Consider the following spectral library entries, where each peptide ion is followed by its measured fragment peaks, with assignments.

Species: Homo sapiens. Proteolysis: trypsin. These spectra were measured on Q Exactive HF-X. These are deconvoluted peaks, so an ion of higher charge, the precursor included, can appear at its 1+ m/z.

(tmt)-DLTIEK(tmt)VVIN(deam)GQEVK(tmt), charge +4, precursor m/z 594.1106
101.071 8 imm Q
102.055 11 imm E
110.071 14
120.081 9
136.076 12
145.061 2 internal N(deam)G-CO
157.133 5
158.092 2 internal GQ-CO
159.092 2
172.072 2
173.056 4 internal N(deam)G
173.150 3
175.119 7
176.160 2
183.113 7
184.097 4
186.087 3 internal GQ
190.082 5
195.076 2
201.123 2 internal IN(deam)-CO
211.107 2
213.087 2
213.154 13
215.139 2 internal LT
229.118 3 internal IN(deam)
230.170 50 tag ion
240.098 2 internal QE-H2O
241.082 4
243.134 3 internal IE
248.180 4
258.108 3 internal QE
283.104 2
300.700 2
301.114 6 internal N(deam)GQ
303.166 2
313.244 2
327.705 3
330.270 5
343.254 3
345.196 6 b1
357.721 6 y4-H2O++
375.273 2
376.275 89 y1
386.260 3
403.652 2
413.130 2
414.199 2 internal IN(deam)GQ
430.156 2 internal N(deam)GQE
451.252 2
457.297 2
458.282 6 b2
459.312 2 internal EK(tmt)-CO
463.308 2
464.271 3
473.327 9
475.344 45 y2
487.306 8 internal EK(tmt)
489.359 5
515.301 2
530.349 12
541.317 5 b3-H2O
559.328 18 b3
568.365 2
586.376 8 y3-H2O
600.391 3 internal IEK(tmt)
604.387 26 y3
618.404 2
672.412 8 b4
691.398 4
708.423 4
729.434 5
732.444 2 y4
747.444 3
772.439 2 y5-NH3
789.467 5 y5
801.456 4 b5
846.619 2
887.467 3 y6-NH3
904.495 7 y6
1017.576 2 y7
1099.651 2
1130.718 10 a6
1158.713 100 b6
1191.620 4
1229.787 23 a7
1257.782 93 b7
1328.854 15 a8
1356.850 73 b8
1374.793 2
1441.939 3 a9
1469.934 25 b9
1558.884 3
1584.963 11 b10
1613.989 2 a11
1641.983 14 b11
1742.046 3 a12
1770.039 6 b12
2217.225 10
2373.200 3
2373.357 40
Est. probability: 0.99

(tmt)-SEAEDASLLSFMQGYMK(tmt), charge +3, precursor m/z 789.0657
100.112 4
101.071 8 imm Q
102.055 4 imm E
104.053 11 imm M
110.071 12
120.081 47 imm F
136.076 13 imm Y
141.066 3
149.074 3
159.092 3
173.129 6 internal SL-CO
173.150 3
175.119 3
176.160 3
183.113 3 internal SL-H2O
186.087 4 internal QG
197.128 2
199.108 3
201.123 8 internal SL
203.118 4
207.113 6 internal SF-CO
212.103 8
215.139 3
217.134 7
230.170 45 tag ion
235.108 7 internal SF
242.150 3
243.134 3
245.128 5
248.181 7
251.121 6
256.093 9
260.107 8 internal MQ
296.196 10
299.171 2
317.128 4 internal MQG
317.202 3 b1
325.187 6
330.181 2
342.129 6
346.175 4
349.150 2 internal QGY
376.276 65 y1
399.150 2
416.724 3
446.244 9 b2
446.314 14
453.246 3
463.308 2
473.330 14
481.247 2
490.318 2
507.316 51 y2
517.282 10 b3
594.349 9
617.314 2
646.325 21 b4
670.380 24 y3
688.370 6
707.432 4
718.396 3
719.360 8
727.402 69 y4
743.343 2 b5-H2O
761.352 51 b5
767.929 3
801.454 3
832.389 38 b6
832.444 3
837.450 10
838.433 16 y5-NH3
855.459 22 y5
883.399 3
891.427 5 a7
901.411 100 b7-H2O
919.421 87 b7
922.527 3
951.463 3 y15-H2O++
956.579 5
961.486 13
986.498 22 y6
1004.509 5 a8
1014.496 33 b8-H2O
1032.505 33 b8
1043.653 3
1069.663 7
1074.570 3
1105.118 2
1133.568 5 y7
1145.589 11 b9
1203.612 8
1214.610 28 b10-H2O
1220.600 9 y8
1232.619 7 b10
1333.687 4 y9
1361.678 4 b11-H2O
1375.819 3
1666.020 2
1671.901 5
2365.358 9
Est. probability: 0.99

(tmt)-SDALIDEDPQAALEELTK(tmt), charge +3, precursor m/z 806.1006
101.071 5 imm Q
102.055 7 imm E
110.071 18
112.076 3
115.086 21
120.081 14
136.076 11
157.133 4 internal AL-CO
159.092 4
167.082 3
173.150 4
175.119 10
185.092 3 internal DP-CO
185.128 3 internal AL
195.113 8
198.124 6 internal PQ-CO
213.087 3 internal DP
215.139 5 internal LT
217.082 3 internal DE-CO
226.118 53 internal PQ
227.102 3
229.118 6 internal ID
230.113 4
230.170 40 tag ion
243.134 6 internal LE
245.077 8 internal DE
248.180 5
259.092 4 internal EE
284.124 7
297.156 21 internal PQA
314.167 2
341.145 6 internal DPQ
351.166 2
360.103 9 internal DED
368.192 7 internal PQAA
372.176 2 internal LEE
376.275 55 y1
431.193 5
432.229 9 b2
463.308 5
477.323 50 y2
489.361 3
503.266 11 b3
505.324 5
540.288 3
541.833 3
542.349 3
546.218 3
547.223 3
588.354 4 a4
590.407 23 y3
592.351 7
616.350 39 b4
637.390 3
701.440 6 y4-H2O
719.450 23 y4
729.434 33 b5
830.482 5 y5-H2O
842.475 3
844.461 24 b6
848.492 25 y5
952.495 5
961.576 15 y6
973.504 15 b7
991.653 3
1017.670 6
1032.614 10 y7
1070.519 7 b8-H2O
1088.530 100 b8
1102.723 4
1103.648 6 y8
1128.740 9
1154.753 7
1185.583 11 b9
1239.807 7
1265.822 15
1291.838 5
1295.631 5 b10-H2O
1350.878 3
1376.893 13
1384.679 18 b11
1402.907 8
1487.960 5
1514.978 3
1539.987 4
1567.015 4
1626.048 3
1651.057 4
1802.157 4
1887.207 3
2057.319 3
2227.418 3
2241.403 3
2312.472 12
2330.481 4
2397.527 21
2415.560 4
2596.429 3
2824.550 4
2952.594 6
Est. probability: 0.99

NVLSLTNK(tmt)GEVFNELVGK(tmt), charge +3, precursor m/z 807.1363
101.071 5
102.055 4 imm E
104.053 4
110.071 12
120.081 31 imm F
136.076 12
141.102 6
155.081 6
159.092 10
169.097 8
173.149 6
175.119 8
176.159 4
178.053 16
183.149 4
186.124 56 a2
188.159 4
197.128 4
201.123 6
213.258 9
214.118 38 b2
215.139 6
227.103 5
230.170 100 tag ion
239.139 5
244.093 5
248.180 13
262.118 5
267.132 7
301.243 4
313.243 5
327.203 14 b3
329.238 9
330.270 4
376.275 88 y1
391.161 4 internal FNE
396.176 4
396.224 7 b4-H2O
433.297 65 y2
448.255 9
463.266 20
468.276 20
471.309 5
475.343 4
490.318 14
491.261 56
491.301 11
504.334 5
532.365 49 y3
553.365 7
558.343 5
573.355 5 internal TNK(tmt)
581.361 32
603.403 8
604.386 28
611.317 6
626.328 7
629.380 6
645.449 20 y4
654.324 20
666.449 5
682.354 7
694.445 51
703.456 19
725.361 25
757.440 9
774.494 5 y5
779.534 5
814.457 4 b13-H2O++
830.488 4 y11-H2O++
883.445 4
888.535 7 y6
889.536 26
911.439 12
911.518 14
942.518 9
959.529 5
960.574 25
1005.556 5
1010.510 8
1035.604 9 y7
1058.603 5
1069.601 17
1097.598 22
1123.637 22
1168.671 4
1196.666 12
1238.614 6
1279.761 10
1309.746 5
1320.728 4 y10
1415.759 4
1424.777 10
1570.883 53
1596.864 17
1613.896 73
1792.031 8 y12
1893.085 15 y13
2006.161 4 y14
2093.192 12 y15
Est. probability: 0.99